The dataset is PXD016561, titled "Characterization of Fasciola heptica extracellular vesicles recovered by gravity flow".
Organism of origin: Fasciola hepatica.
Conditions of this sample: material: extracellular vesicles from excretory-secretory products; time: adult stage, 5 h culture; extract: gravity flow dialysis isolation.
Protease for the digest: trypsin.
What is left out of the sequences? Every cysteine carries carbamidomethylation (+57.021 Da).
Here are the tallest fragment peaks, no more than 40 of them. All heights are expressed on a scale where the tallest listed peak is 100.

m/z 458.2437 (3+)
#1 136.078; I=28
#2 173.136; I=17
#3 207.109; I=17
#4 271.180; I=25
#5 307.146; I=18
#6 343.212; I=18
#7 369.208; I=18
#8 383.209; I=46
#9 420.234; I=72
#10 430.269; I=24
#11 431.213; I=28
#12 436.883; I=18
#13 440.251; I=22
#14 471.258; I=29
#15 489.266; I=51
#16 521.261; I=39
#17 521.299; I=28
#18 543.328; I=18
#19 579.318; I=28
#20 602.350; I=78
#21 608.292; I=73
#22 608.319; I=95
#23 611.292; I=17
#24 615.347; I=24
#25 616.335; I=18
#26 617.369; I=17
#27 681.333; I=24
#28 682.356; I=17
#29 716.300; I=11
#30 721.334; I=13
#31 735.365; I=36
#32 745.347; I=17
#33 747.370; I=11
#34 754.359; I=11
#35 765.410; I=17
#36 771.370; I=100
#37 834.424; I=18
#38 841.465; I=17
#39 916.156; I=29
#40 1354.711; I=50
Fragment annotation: 771.370 y6, 602.350 b6, 420.234 y3, 489.266 b5, 383.209 b7++, 471.258 b5-H2O, 136.078 imm(Y), 307.146 y2, 834.424 b8-H2O, 765.410 b7
Plausible peptides:
* SKTTALYSTLCK (confidence 0.90)
PTMs: only the fixed ones
Formula: C59H101N15O20S
Theoretical neutral mass: 1371.7068 Da
Error: +1.8 ppm
Explained intensity: 37%
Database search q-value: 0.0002
Observed mass: 1371.709 Da